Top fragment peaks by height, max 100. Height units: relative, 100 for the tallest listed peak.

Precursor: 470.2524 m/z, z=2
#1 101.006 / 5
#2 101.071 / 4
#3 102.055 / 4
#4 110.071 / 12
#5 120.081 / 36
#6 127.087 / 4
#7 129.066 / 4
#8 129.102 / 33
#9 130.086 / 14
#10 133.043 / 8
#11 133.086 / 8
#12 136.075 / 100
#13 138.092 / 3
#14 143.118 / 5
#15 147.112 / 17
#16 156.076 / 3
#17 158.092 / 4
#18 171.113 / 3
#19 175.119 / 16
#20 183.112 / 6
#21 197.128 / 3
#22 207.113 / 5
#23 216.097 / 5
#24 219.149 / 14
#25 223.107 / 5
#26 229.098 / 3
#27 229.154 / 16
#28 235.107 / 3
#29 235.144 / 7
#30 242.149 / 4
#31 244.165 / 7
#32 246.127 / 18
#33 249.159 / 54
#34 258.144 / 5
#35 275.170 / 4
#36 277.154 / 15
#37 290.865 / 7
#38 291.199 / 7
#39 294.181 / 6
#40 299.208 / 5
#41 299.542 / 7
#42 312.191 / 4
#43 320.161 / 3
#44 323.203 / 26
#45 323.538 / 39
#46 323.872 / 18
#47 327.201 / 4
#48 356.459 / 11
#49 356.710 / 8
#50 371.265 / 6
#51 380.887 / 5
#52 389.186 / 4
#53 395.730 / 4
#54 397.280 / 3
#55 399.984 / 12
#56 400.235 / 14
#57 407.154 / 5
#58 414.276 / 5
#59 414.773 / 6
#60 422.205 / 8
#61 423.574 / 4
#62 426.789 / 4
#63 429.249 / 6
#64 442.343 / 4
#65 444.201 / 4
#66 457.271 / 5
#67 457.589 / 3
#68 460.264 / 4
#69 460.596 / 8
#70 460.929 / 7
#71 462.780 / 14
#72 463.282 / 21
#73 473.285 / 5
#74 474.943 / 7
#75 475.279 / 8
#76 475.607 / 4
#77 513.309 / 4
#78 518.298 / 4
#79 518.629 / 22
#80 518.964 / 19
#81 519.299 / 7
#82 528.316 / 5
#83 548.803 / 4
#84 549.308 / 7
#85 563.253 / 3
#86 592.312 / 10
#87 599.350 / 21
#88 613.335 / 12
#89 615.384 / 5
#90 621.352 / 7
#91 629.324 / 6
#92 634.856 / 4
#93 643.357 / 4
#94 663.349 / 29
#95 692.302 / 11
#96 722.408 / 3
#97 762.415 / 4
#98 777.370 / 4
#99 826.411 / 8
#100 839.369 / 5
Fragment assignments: [(101.07, "imm Q"), (129.10, "y1-H2O"), (130.09, "y1-NH3"), (136.08, "imm Y"), (147.11, "y1"), (242.15, "int. AGI"), (249.16, "a2"), (258.14, "y2-NH3"), (275.17, "y2"), (277.15, "b2"), (389.19, "int. IM[Oxidation]Q"), (422.21, "y3"), (518.30, "b5"), (528.32, "y5-CH4SO"), (592.31, "y5"), (599.35, "y6-CH4SO"), (663.35, "y6"), (762.42, "y7-CH4SO"), (826.41, "y7")]
Best hit: LYAGIM[Oxidation]QK (confidence 99%)
Mods: oxidation on M6
Theoretical neutral mass: 938.4895 Da
Precursor mass error: +0.8 ppm
Matched intensity: 35%
Neutral mass: 938.490 Da

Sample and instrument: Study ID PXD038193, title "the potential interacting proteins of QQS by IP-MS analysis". Sample: Arabidopsis thaliana. Recorded for this sample: material: anthers; time: flower stage 12-15; genotype: QQS overexpression (35S:QQS-GFP); extract: anti-GFP immunoprecipitation. The peptides result from digestion with trypsin. Instrument = LTQ; fragmentation = HCD.